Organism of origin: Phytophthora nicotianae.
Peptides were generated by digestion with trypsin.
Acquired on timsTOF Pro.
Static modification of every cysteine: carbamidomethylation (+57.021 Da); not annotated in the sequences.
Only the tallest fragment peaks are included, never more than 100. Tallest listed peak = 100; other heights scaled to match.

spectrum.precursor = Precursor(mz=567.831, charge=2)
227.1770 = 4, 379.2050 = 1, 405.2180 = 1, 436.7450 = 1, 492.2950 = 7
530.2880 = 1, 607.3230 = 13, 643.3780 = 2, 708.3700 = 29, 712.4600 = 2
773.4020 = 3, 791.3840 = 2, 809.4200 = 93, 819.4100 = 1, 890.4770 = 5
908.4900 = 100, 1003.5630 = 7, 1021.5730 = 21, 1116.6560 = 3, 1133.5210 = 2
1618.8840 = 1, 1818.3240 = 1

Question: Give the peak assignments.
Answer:
908.4900	y(8)
809.4200	y(7)
708.3700	y(6)
1021.5730	y(9)
607.3230	y(5)
1003.5630	y(9)-H2O
492.2950	y(4)
890.4770	y(8)-H2O
227.1770	b(2)
405.2180	y(7)++

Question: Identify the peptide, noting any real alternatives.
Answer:
- ILVTTDLFGR (confidence 99%)

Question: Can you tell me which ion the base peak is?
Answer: The ion observed at m/z 908.4900 is y(8). It represents the last 8 residues (VTTDLFGR), charge 1+.

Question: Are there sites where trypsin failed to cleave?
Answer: No.

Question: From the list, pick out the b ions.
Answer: b2.